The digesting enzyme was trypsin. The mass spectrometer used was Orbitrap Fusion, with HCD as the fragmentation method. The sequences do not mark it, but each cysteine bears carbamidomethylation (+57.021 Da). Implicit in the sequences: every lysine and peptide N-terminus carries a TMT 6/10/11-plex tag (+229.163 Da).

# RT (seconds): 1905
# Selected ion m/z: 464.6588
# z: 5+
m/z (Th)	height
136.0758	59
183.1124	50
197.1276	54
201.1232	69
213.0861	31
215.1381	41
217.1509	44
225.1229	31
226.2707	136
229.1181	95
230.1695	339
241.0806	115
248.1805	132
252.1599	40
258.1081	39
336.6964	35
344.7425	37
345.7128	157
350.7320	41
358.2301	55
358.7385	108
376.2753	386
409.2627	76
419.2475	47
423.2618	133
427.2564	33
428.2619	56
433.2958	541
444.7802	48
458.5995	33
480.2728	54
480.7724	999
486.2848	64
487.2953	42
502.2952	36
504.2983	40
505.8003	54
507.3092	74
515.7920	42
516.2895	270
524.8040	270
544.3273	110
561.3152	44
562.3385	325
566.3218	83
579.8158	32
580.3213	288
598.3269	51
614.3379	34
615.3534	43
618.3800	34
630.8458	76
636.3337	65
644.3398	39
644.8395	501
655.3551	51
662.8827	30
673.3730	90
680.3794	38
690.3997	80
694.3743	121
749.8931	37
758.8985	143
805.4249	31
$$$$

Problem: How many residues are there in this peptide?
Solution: It has 14 residues.

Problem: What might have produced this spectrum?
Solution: EKEDAQEVELQEGK (very high)

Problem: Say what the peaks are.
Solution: y1 = 376.28 | y2 = 433.30 | y2^2 = 217.15 | y3 = 562.34 | y4 = 690.40 | b2^2 = 358.74 | b3^2 = 423.26 | b4^2 = 480.77 | b5^2 = 516.29 | b6^2 = 580.32 | b7^2 = 644.84 | b8^2 = 694.37 | b9^2 = 758.90 | y3-H2O = 544.33 | y4-NH3 = 673.37 | y4-H2O^2 = 336.70 | b7-NH3^2 = 636.33 | b9-H2O^2 = 749.89 | int(EV-CO) = 201.12 | int(EV) = 229.12 | int(QE) = 258.11 | intact tag = 230.17

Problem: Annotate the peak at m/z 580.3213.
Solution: The peak at m/z 580.3213 is the ion b6^2, which here means the first 6 residues (EKEDAQ), charge 2+.

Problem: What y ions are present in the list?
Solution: y1, y2, y3 and y4.

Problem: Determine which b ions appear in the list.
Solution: b2, b3, b4, b5, b6, b7, b8 and b9.